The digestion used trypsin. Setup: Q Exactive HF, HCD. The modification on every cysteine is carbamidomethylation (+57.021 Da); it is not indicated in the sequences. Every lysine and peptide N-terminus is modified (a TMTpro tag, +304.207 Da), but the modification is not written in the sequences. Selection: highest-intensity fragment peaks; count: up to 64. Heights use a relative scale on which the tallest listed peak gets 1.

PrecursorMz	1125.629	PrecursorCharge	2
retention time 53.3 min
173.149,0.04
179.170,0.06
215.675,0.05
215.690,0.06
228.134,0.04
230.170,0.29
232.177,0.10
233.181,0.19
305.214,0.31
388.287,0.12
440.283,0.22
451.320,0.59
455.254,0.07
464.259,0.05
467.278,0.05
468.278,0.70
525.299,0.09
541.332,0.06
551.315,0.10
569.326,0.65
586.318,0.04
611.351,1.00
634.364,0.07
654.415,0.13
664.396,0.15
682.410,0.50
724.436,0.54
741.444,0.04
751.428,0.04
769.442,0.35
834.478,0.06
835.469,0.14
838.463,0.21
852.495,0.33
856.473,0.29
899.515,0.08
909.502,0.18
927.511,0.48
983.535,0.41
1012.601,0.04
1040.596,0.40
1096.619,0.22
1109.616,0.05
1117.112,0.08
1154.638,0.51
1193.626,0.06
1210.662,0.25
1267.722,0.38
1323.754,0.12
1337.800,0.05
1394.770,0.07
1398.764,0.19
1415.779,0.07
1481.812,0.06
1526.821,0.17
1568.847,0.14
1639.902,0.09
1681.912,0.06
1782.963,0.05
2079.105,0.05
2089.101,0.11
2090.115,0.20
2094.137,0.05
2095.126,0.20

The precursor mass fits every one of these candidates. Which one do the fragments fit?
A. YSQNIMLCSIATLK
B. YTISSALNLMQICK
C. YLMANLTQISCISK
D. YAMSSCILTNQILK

Choose B, YTISSALNLMQICK. How many b and y ions match? 5 for A, 23 for B, 3 for C and 4 for D.

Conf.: confident
Assignments: {"y1": 451.320, "y2": 611.351, "y3": 724.436, "y4": 852.495, "y5": 983.535, "y6": 1096.619, "y7": 1210.662, "y8": 1323.754, "y9": 1394.770, "y10": 1481.812, "y11": 1568.847, "b1": 468.278, "b2": 569.326, "b3": 682.410, "b4": 769.442, "b5": 856.473, "b6": 927.511, "b7": 1040.596, "b8": 1154.638, "b9": 1267.722, "b10": 1398.764, "b11": 1526.821, "b12": 1639.902, "y4-H2O": 834.478, "y4-NH3": 835.469, "y7-NH3": 1193.626, "b2-H2O": 551.315, "b3-H2O": 664.396, "b4-H2O": 751.428, "b5-H2O": 838.463, "b6-H2O": 909.502, "a1": 440.283, "a2": 541.332, "a3": 654.415, "a4": 741.444, "a6": 899.515, "a7": 1012.601, "p-NH3^2+": 1117.112, "int. LN": 228.134, "intact tag": 305.214}